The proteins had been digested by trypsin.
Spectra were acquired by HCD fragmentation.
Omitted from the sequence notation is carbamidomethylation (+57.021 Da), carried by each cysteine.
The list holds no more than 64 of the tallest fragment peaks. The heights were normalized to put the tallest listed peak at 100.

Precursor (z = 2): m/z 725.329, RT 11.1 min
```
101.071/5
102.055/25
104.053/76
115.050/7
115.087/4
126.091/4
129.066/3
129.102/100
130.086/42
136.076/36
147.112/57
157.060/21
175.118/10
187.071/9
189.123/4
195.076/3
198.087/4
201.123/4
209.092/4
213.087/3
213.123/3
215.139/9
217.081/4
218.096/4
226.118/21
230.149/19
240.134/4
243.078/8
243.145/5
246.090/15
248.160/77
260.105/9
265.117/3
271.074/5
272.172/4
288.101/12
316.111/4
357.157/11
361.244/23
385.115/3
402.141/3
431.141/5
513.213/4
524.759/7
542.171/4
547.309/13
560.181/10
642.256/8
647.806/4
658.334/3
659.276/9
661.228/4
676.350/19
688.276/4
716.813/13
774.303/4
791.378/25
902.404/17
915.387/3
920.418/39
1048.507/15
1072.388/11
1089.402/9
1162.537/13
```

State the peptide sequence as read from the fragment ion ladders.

From precursor m/z 725.329 and charge 2+, the neutral mass comes to 1448.643 Da.

Start at 19.018 (water plus a proton) and follow the y series from the C-terminus:
y1 147.112: +128.094 = K
y2 248.160: +101.048 = T
y3 361.244: +113.084 = L/I
y 547.309: +186.065 = a gap consistent with W, or A + D, or E + G
y 676.350: +129.041 = E
y 791.378: +115.028 = D
y 920.418: +129.040 = E
y 1048.507: +128.089 = K
y 1162.537: +114.030 = N
From the last y ion to the intact peptide (MH+): 287.11 = a gap consistent with T + W

b series read N-terminus first; origin at a proton (1.007):
b1 157.060: +156.053 = N with the terminal +42.01
b2 288.101: +131.041 = M
b3 402.141: +114.040 = N
b5 659.276: +257.135 = a gap consistent with A + W, or E + K, or R + T
b6 774.303: +115.027 = D
b 1089.402: +315.099 = a gap (residues unknown)
Remaining mass between the last b ion and MH+ - H2O: 342.24 = a gap (residues unknown)

These steps get as far as [+42.0106]-NMNKEDE[186.065]LTK, leaving the gaps open. Mass does not tell L from I, so L stands for either.

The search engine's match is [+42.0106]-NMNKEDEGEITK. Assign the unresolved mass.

Gap 186.065 -> GE (186.064)
Its calculated mass is 1448.645 Da, and the precursor gives 1448.643.

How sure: 0.99
Interpreted peaks: 147.112 = y1 | 248.160 = y2 | 361.244 = y3 | 547.309 = y5 | 676.350 = y6 | 791.378 = y7 | 920.418 = y8 | 1048.507 = y9 | 524.759 = y9++ | 1162.537 = y10 | 157.060 = b1 | 288.101 = b2 | 402.141 = b3 | 659.276 = b5 | 774.303 = b6 | 1089.402 = b9 | 129.102 = y1-H2O | 130.086 = y1-NH3 | 230.149 = y2-H2O | 658.334 = y6-H2O | 902.404 = y8-H2O | 271.074 = b2-NH3 | 385.115 = b3-NH3 | 513.213 = b4-NH3 | 642.256 = b5-NH3 | 1072.388 = b9-NH3 | 129.066 = a1 | 260.105 = a2 | 716.813 = prec-NH3++ | 187.071 = int EG | 215.139 = int IT | 218.096 = int MN-CO | 243.145 = int NK | 246.090 = int MN | 316.111 = int EGE | 431.141 = int EDEG | 102.055 = immonium E | 104.053 = immonium M